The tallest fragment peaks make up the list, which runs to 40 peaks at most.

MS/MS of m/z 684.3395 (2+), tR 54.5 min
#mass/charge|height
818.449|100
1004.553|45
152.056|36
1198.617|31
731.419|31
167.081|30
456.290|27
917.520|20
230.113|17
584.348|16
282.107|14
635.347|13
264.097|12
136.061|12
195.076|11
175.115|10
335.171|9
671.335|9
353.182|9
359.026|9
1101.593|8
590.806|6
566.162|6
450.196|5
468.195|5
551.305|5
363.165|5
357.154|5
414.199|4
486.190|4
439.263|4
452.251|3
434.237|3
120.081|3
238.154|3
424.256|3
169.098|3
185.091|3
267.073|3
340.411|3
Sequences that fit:
1. VS(+79.97)PSVSFQPLAR (firm)
Chemical formula: C58H95N16O20P; Share of listed intensity explained: 62%; Source protein: Mitochondrial antiviral-signaling protein (MAVS, Q7Z434); Protein's organism: Homo sapiens; Peptide ends: one end was not made by the enzyme
Peaks accounted for: 818.449 (y7) | 1004.553 (y9) | 731.419 (y6) | 167.081 (internal PS-18) | 456.290 (y4) | 917.520 (y8) | 584.348 (y5) | 635.347 (precursor-98^2) | 175.115 (y1) | 353.182 (b4-98) | 1101.593 (y10) | 551.305 (y10^2) | 363.165 (internal SFQ) | 439.263 (y4-17) | 452.251 (b5-98) | 120.081 (imm F) | 169.098 (b2-98) | 185.091 (internal PS) | 267.073 (b2)

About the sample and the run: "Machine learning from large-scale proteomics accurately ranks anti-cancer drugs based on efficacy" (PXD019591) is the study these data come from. Sampled organism(s): Homo sapiens. Conditions of this sample: material: cancer cell line. Digestion: trypsin. Source instrument: Q Exactive Plus.